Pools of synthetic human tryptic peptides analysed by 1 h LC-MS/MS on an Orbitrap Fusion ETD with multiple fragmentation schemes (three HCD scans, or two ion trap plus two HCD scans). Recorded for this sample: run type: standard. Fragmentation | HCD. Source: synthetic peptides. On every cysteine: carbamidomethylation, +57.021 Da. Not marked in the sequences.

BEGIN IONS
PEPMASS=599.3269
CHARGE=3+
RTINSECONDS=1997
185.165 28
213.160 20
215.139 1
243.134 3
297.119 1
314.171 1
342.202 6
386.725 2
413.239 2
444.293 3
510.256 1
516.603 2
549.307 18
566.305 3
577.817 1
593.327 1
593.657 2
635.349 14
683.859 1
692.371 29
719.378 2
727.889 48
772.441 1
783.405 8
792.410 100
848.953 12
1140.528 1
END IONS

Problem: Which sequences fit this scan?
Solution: VLEANATPLDRGDGVLR - firm

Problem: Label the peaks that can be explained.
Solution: 185.17 is a2, 213.16 is b2, 215.14 is internal LE-CO, 243.13 is internal LE, 314.17 is internal LEA, 342.20 is b3, 386.73 is y7²⁺, 413.24 is b4, 444.29 is y4, 510.26 is b5-NH3, 549.31 is y10²⁺, 566.31 is y16³⁺, 593.33 is precursor-H2O³⁺, 593.66 is precursor-NH3³⁺, 635.35 is y12²⁺, 683.86 is y13-NH3²⁺, 692.37 is y13²⁺, 719.38 is y14-NH3²⁺, 727.89 is y14²⁺, 772.44 is y7, 783.41 is y15-H2O²⁺, 792.41 is y15²⁺, 848.95 is y16²⁺